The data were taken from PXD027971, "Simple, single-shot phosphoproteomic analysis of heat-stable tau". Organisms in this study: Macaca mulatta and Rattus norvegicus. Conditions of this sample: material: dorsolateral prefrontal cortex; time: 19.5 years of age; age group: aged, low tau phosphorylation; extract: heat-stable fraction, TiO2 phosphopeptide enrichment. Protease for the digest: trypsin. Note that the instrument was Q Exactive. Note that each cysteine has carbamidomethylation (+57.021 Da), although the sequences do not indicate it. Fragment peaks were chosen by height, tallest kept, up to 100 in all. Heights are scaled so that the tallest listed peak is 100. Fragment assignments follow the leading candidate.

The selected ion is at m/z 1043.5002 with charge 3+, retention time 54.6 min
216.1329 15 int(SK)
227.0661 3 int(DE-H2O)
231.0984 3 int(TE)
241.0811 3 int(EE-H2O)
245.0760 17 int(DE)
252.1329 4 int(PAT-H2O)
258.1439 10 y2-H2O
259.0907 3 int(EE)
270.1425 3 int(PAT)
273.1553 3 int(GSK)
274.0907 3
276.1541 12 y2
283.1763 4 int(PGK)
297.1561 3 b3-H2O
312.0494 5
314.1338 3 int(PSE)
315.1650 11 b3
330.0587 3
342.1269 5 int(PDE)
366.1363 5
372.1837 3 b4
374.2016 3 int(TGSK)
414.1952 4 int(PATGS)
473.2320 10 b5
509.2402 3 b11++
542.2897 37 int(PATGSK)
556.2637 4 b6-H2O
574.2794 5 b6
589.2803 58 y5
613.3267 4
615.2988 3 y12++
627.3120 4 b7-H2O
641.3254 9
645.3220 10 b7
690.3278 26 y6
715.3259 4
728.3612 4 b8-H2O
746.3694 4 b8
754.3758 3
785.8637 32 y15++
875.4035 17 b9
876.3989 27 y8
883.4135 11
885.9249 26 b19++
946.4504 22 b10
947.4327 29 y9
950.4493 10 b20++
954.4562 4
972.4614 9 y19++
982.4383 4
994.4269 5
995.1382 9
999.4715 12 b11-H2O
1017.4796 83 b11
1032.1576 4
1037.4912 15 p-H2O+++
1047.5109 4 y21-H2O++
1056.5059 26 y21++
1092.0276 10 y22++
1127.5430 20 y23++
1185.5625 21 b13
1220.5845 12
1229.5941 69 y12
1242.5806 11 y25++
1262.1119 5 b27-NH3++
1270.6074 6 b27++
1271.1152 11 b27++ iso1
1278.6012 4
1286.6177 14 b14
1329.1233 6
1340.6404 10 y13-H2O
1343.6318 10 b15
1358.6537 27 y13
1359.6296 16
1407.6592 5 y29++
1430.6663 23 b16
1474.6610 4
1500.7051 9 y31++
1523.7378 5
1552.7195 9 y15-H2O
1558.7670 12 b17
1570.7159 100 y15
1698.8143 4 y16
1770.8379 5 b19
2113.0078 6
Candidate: KGEGTTATEAAPATGSKPDEPGKAGETPSEEK [0.99]
Modified residues: none; Error: -0.2 ppm; Matched intensity: 89%; Bond coverage: 22 of 31; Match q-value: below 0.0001; Measured neutral mass: 3127.479 Da; Residues whose order the peaks leave open: G2-E3, P12-A13, P18-D19, P21-K23, G25-E26, P28-E30, E31-K32